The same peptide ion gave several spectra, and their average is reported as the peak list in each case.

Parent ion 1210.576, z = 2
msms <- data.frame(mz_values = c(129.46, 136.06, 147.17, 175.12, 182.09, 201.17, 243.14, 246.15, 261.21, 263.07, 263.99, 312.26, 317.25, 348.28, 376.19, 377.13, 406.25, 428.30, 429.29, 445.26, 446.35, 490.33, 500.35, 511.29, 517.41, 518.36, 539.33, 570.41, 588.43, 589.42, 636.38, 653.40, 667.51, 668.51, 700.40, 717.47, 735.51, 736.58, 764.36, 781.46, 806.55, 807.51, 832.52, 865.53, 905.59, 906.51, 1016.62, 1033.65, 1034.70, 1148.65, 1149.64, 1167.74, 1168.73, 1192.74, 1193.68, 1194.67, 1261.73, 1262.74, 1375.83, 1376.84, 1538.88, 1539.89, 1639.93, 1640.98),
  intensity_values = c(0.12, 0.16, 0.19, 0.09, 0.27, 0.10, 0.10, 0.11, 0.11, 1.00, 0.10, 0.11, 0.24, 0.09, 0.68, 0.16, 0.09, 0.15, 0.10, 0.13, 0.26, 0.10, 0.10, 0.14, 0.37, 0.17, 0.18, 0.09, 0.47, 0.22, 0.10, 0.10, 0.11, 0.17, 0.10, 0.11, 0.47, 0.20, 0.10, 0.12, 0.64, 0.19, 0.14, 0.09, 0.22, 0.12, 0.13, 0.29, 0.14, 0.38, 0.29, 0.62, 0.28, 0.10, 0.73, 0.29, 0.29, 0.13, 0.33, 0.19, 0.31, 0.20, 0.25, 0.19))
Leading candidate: DM(ox)LYNQTYNLDQVAFAAEGLK
Chance of being right: 0.99
PTMs: oxidation on M2
Theoretical neutral mass: 2419.1366 Da
Ion assignments: 147.17 [y1], 317.25 [y3], 446.35 [y4], 517.41 [y5], 588.43 [y6], 735.51 [y7], 806.55 [y8], 905.59 [y9], 1033.65 [y10], 1148.65 [y11], 1261.73 [y12], 1375.83 [y13], 1538.88 [y14], 1639.93 [y15], 263.07 [b2], 376.19 [b3], 539.33 [b4], 653.40 [b5], 781.46 [b6], 428.30 [y4-H2O], 500.35 [y5-NH3], 570.41 [y6-H2O], 717.47 [y7-H2O], 1016.62 [y10-NH3], 246.15 [b2-NH3], 636.38 [b5-NH3], 764.36 [b6-NH3], 865.53 [b7-NH3], 348.28 [a3], 511.29 [a4], 136.06 [immonium Y], 377.13 [b3 isotope], 518.36 [y5 isotope], 589.42 [y6 isotope], 736.58 [y7 isotope], 807.51 [y8 isotope], 906.51 [y9 isotope], 1034.70 [y10 isotope], 1149.64 [y11 isotope], 1262.74 [y12 isotope], 1376.84 [y13 isotope], 1539.89 [y14 isotope], 1640.98 [y15 isotope]

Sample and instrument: Taxonomy: Zea mays. The fragments were produced by HCD. Low-resolution MS/MS; allow 0.5 m/z on fragment masses.